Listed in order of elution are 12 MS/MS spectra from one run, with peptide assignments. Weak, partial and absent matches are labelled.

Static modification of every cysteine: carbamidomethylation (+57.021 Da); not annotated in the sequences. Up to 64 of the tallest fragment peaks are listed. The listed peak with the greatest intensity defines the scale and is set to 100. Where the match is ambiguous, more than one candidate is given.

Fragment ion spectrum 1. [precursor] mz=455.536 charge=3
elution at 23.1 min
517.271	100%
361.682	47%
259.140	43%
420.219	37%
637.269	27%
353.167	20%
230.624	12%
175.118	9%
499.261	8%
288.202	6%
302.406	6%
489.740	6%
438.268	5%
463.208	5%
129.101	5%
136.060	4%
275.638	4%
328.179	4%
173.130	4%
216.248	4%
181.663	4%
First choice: ATHGS(ph)NSLPSSAR
Est. probability: 45%
Next best: ATHGSNS(ph)LPSSAR, 25%; AT(ph)HGSNSLPSSAR, 20%
Same sequence; the site is what is uncertain.
Peaks accounted for, taking the likeliest candidate: 175.118 y1+, 259.140 y5++, 420.219 y4+, 499.261 y5-H2O+, 517.271 y5+, 637.269 b7-H3PO4+

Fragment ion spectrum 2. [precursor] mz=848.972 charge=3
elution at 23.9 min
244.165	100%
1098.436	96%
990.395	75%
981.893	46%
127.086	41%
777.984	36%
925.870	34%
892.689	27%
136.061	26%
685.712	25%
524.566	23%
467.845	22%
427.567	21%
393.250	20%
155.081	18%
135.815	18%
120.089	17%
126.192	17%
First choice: GPSQEEEDNHS(ph)DEEDRAS(ph)EPK
Est. probability: 20%
Next best: GPS(ph)QEEEDNHSDEEDRAS(ph)EPK, 20%; GPS(ph)QEEEDNHS(ph)DEEDRASEPK, 20%
Same sequence; the site is what is uncertain.
Peaks accounted for, taking the likeliest candidate: 127.086 a2+, 155.081 b2+, 244.165 y2+

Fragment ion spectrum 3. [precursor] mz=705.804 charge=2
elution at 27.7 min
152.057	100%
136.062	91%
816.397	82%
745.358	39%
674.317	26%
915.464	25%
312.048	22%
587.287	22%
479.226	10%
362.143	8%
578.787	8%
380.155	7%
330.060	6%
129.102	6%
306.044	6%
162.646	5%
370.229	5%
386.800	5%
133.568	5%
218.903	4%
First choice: SS(ph)PGSVAASPSGGGGR
Est. probability: 70%
Next best: S(ph)SPGSVAASPSGGGGR, 20%
Same sequence; the site is what is uncertain.
Peaks accounted for, taking the likeliest candidate: 578.787 y14++, 587.287 y7+, 674.317 y8+, 745.358 y9+, 816.397 y10+, 915.464 y11+

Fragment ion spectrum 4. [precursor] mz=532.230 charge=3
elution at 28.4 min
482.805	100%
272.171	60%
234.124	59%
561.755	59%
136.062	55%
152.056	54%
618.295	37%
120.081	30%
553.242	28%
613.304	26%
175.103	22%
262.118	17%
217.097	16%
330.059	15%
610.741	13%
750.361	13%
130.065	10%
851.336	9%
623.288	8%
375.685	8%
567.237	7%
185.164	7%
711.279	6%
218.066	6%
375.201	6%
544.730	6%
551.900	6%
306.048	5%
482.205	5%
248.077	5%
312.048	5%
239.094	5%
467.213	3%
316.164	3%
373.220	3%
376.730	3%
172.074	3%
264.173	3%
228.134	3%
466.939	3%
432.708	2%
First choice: NFIGNSNHGSQS(ph)PR
Est. probability: 95%
Next best: none found
Peaks accounted for: 120.081 imm F, 234.124 a2+, 262.118 b2+, 272.171 y2+, 375.201 b3+, 375.685 y7-H3PO4++, 432.708 y8-H3PO4++, 561.755 y11-H3PO4++, 610.741 y11++, 613.304 y6-H3PO4+, 618.295 y12-H3PO4++, 711.279 y6+, 750.361 y7-H3PO4+

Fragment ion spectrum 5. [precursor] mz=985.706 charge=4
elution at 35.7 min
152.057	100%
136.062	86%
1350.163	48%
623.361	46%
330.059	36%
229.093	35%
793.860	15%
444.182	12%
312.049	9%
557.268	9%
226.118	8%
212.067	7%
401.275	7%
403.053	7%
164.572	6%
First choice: NNSQIASGQNQPQAAAGSHQLSMGQPHNAAGPS(ph)PHTLR
Est. probability: 40%
Next best: NNSQIASGQNQPQAAAGSHQLS(ph)MGQPHNAAGPSPHTLR, 5%; NNSQIAS(ph)GQNQPQAAAGSHQLSMGQPHNAAGPSPHTLR, 5%; NNSQIASGQNQPQAAAGS(ph)HQLSMGQPHNAAGPSPHTLR, 5%
Same sequence; the site is what is uncertain.
Peaks accounted for, taking the likeliest candidate: 212.067 b2-NH3+, 226.118 internal-AGP, 229.093 b2+, 444.182 b4+, 557.268 b5+, 623.361 y5+

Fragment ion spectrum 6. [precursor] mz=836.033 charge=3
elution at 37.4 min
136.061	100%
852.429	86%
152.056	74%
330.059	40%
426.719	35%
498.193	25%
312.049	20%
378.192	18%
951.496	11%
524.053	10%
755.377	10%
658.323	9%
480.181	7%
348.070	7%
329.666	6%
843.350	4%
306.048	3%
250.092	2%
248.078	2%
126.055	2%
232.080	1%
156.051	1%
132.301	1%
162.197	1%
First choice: GGS(ph)EGQPESSTASNSVVPPPQGGSGR
Est. probability: 25%
Next best: GGSEGQPESSTASNS(ph)VVPPPQGGSGR, 15%; GGSEGQPESSTAS(ph)NSVVPPPQGGSGR, 5%; GGSEGQPES(ph)STASNSVVPPPQGGSGR, 5%
Same sequence; the site is what is uncertain.
Peaks accounted for, taking the likeliest candidate: 329.666 y7++, 378.192 y8++, 426.719 y9++, 498.193 b6-H3PO4+, 658.323 y7+, 755.377 y8+, 852.429 y9+, 951.496 y10+

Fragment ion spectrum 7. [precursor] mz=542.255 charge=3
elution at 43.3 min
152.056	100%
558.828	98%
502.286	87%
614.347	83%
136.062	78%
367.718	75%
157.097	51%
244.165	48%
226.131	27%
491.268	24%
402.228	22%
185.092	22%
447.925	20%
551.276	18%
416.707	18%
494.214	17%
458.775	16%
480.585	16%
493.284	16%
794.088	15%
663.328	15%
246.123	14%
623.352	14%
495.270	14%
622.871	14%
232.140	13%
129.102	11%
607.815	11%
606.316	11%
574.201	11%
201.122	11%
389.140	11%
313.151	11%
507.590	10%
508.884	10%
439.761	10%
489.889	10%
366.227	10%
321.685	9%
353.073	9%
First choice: SPQLSLS(ph)PRPAS(ph)PK
Est. probability: 55%
Next best: SPQLS(ph)LSPRPAS(ph)PK, 30%
Same sequence; the site is what is uncertain.
Peaks accounted for, taking the likeliest candidate: 129.102 y1-H2O+, 157.097 a2+, 185.092 b2+, 244.165 y2+, 313.151 b3+, 367.718 y7-H3PO4++, 416.707 y7++, 551.276 y10-H3PO4++, 607.815 y11-H3PO4++

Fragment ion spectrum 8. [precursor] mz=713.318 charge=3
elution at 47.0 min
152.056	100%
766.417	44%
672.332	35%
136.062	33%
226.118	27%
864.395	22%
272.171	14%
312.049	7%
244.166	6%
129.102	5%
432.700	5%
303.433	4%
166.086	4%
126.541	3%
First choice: NPQM(ox)PQYSSPQPGSALS(ph)PR
Est. probability: 55%
Next best: NPQM(ox)PQYSSPQPGS(ph)ALSPR, 5%
Same sequence; the site is what is uncertain.
Peaks accounted for, taking the likeliest candidate: 272.171 y2+, 432.700 y8++, 766.417 y8-H3PO4+, 864.395 y8+

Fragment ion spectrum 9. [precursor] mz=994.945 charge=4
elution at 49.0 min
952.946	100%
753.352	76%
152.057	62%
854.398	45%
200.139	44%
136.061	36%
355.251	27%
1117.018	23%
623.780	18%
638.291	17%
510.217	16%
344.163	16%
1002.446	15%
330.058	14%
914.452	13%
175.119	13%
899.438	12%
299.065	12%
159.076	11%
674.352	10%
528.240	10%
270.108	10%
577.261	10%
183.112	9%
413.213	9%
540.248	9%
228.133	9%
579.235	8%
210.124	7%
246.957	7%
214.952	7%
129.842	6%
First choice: QVPVM(ox)QGTGM(ox)QGASIQGGSQPGGFS(ph)PGQNQVTPQDHEK
Est. probability: 60%
Next best: none found
Peaks accounted for: 159.076 internal-GT, 200.139 a2+, 210.124 b2-H2O+, 228.133 b2+, 344.163 internal-PVM(ox), 413.213 y3+, 528.240 y4+, 638.291 y5-H2O+, 753.352 y6+, 854.398 y7+, 952.946 y18-H3PO4++

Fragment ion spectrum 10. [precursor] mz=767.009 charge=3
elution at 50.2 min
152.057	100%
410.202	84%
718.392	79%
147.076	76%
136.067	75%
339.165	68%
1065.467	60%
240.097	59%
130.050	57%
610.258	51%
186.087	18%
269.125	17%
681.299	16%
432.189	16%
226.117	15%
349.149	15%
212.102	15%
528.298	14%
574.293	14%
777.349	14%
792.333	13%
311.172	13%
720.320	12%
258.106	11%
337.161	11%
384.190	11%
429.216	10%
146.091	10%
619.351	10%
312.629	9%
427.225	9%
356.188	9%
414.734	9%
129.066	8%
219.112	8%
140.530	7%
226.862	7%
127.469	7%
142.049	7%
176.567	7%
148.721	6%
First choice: QQVAFYGQTLGQAQAHS(ph)QEQ
Est. probability: 90%
Next best: none found
Peaks accounted for: 129.066 y1-H2O+, 130.050 y1-NH3+, 147.076 y1+, 186.087 internal-GQ, 219.112 internal-AF, 240.097 b2-NH3+, 258.106 y2-H2O+, 337.161 internal-QAH, 339.165 b3-NH3+, 349.149 internal-YGQ, 356.188 b3+, 410.202 b4-NH3+, 427.225 b4+, 574.293 b5+, 610.258 y5-H3PO4+, 681.299 y6-H3PO4+, 777.349 b7-NH3+, 1065.467 y10-H3PO4+

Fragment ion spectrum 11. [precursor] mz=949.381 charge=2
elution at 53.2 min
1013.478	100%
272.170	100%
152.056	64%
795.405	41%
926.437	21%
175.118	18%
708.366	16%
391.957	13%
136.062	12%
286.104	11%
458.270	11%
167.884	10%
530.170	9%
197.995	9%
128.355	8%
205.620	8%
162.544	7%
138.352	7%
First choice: DESTDS(ph)GLSMSSYSVPR
Est. probability: 35%
Next best: DEST(ph)DSGLSMSSYSVPR, 30%; DES(ph)TDSGLSMSSYSVPR, 20%
Same sequence; the site is what is uncertain.
Peaks accounted for, taking the likeliest candidate: 175.118 y1+, 272.170 y2+, 458.270 y4+, 530.170 b5-H2O+, 708.366 y6+, 795.405 y7+, 926.437 y8+, 1013.478 y9+

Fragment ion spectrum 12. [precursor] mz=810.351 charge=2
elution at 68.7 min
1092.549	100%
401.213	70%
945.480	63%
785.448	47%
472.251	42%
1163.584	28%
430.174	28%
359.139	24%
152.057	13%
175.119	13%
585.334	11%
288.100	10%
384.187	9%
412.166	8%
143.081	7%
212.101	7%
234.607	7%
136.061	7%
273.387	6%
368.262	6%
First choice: SMS(ph)AAFCSLLAPER
Est. probability: 65%
Next best: S(ph)MSAAFCSLLAPER, 35%
Same sequence; the site is what is uncertain.
Peaks accounted for, taking the likeliest candidate: 143.081 internal-AA, 175.119 y1+, 288.100 b3-H3PO4+, 359.139 b4-H3PO4+, 384.187 y3-NH3+, 401.213 y3+, 430.174 b5-H3PO4+, 472.251 y4+, 585.334 y5+, 785.448 y7+, 945.480 y8+, 1092.549 y9+, 1163.584 y10+

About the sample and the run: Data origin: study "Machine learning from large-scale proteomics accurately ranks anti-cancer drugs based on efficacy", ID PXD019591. Sample: Homo sapiens. Sample conditions: material: cancer cell line. Protease for the digest: trypsin. The experiment used Q Exactive Plus as its mass spectrometer.